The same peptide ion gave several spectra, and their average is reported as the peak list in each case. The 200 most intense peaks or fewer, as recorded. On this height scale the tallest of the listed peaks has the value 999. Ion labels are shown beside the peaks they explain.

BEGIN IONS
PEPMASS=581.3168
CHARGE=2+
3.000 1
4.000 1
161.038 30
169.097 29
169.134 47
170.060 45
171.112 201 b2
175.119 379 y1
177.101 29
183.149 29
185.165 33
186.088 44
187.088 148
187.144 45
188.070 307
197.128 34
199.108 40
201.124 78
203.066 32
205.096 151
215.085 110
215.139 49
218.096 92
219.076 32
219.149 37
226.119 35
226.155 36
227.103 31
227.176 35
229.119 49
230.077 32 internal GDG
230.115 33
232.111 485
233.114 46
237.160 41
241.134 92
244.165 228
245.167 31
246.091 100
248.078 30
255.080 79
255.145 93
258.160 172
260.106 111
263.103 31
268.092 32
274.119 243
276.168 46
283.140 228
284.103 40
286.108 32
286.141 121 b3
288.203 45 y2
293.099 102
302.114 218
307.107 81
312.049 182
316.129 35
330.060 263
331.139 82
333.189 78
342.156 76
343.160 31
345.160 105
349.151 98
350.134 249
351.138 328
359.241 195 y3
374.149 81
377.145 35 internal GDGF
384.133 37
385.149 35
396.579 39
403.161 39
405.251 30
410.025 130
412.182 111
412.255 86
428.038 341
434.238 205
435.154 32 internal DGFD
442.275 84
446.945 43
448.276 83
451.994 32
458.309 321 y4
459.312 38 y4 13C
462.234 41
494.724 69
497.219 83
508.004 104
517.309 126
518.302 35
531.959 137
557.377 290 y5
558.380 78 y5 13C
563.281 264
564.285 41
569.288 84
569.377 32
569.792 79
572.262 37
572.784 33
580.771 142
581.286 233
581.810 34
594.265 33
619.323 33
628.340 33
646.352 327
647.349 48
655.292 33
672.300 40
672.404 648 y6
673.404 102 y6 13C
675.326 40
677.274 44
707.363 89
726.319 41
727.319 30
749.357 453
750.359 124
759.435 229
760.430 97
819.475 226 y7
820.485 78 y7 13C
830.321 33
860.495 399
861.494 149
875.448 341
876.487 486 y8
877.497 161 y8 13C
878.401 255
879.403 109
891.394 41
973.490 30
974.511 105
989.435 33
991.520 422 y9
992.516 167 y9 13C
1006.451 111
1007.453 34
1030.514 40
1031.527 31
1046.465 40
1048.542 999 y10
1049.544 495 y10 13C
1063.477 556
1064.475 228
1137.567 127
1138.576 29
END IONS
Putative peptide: IGDGFDVVALR [very high, 99%]
Modifications: none | Calculated mass: 1160.6190 Da | Bonds covered: 10 of 10 | Order taken from the database: none

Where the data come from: The biological source of the sample is Escherichia coli. Fragmentation mode: HCD.